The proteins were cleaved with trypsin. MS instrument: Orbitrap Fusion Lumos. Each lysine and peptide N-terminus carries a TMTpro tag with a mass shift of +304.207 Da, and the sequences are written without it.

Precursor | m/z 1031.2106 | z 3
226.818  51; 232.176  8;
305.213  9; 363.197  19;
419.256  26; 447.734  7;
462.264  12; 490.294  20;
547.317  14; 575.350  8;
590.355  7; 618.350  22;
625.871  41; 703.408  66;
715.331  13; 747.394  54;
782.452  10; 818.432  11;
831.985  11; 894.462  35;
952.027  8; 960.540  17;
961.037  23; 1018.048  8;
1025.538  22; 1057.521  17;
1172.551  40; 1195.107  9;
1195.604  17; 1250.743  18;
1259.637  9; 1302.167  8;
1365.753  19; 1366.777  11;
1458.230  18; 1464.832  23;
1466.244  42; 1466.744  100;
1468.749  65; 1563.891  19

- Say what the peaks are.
  y3 (363.197), y4 (462.264), y5 (575.350), y6 (703.408), y7 (818.432), y8 (1250.743), y8^2 (625.871), y9 (1365.753), y10 (1464.832), y11 (1563.891), y11^2 (782.452), y12^2 (831.985), y14^2 (960.540), y15^2 (1018.048), b1 (419.256), b2 (490.294), b3 (547.317), b4 (618.350), b5 (747.394), b6 (894.462), b7 (1057.521), b8 (1172.551), b16^2 (1195.107), y14-NH3^2 (952.027), a4 (590.355), precursor-NH3^3 (1025.538), tag ion (305.213), y14^2 iso1 (961.037), b16^2 iso1 (1195.604)

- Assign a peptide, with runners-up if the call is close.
  - NAGAEFYDQEVVVDKDQLVTSR (99%)

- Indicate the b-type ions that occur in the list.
  b1, b2, b3, b4, b5, b6, b7, b8 and b16.

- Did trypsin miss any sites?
  Yes, 1: after K15.

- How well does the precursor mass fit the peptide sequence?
  The theoretical m/z is 1031.2112, which gives an error of -0.6 ppm.

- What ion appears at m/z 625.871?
  For m/z 625.871, the assignment is y8^2: the last 8 residues (KDQLVTSR), charge 2+.